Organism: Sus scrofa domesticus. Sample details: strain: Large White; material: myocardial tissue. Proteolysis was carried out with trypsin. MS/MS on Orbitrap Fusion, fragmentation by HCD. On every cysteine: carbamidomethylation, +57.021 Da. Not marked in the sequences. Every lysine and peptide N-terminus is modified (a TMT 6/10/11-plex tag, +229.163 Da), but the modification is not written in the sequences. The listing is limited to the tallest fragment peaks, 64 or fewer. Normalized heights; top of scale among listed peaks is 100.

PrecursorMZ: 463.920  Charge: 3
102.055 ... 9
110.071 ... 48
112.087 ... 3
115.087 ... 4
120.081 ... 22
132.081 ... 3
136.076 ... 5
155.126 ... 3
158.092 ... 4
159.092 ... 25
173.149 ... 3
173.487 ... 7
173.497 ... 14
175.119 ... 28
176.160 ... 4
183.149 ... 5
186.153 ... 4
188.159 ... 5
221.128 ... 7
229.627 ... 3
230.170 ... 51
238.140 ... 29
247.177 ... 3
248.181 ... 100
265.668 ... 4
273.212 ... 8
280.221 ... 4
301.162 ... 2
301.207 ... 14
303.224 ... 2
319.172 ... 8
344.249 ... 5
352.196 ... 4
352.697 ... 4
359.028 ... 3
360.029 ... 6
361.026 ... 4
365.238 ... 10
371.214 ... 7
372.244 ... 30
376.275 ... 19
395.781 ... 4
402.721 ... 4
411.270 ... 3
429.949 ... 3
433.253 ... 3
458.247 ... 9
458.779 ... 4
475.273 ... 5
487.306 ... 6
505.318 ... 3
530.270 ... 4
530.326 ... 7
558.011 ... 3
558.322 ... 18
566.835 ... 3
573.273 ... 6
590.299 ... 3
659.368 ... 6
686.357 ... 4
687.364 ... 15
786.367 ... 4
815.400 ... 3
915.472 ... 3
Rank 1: AAWEIDSGRR
Est. probability: 0.99
Mods: only the fixed ones; Formula: C57[13C]4H97N18[15N]O18; Theoretical neutral mass: 1388.7364 Da; Matched intensity: 47%; Backbone bonds with an ion: 7 of 9; Neutral mass: 1388.738 Da; Order taken from the database: S7-R9
Peak identities: {"tag ion": 230.170, "b2": 372.244, "y4++": 238.140, "y1": 175.119, "immonium W": 159.092, "b3": 558.322, "b4": 687.364, "b1": 301.207, "immonium E": 102.055, "precursor-NH3+++": 458.247, "a1": 273.212, "a3": 530.326, "y3-NH3": 371.214, "y5-NH3": 573.273, "a4": 659.368, "a2": 344.249, "y4": 475.273, "y6-NH3": 686.357, "y6++": 352.196, "y1-NH3": 158.092, "immonium R-NH3": 112.087, "y7-NH3": 815.400, "y5": 590.299, "b6": 915.472, "y4-NH3++": 229.627, "int SGR": 301.162}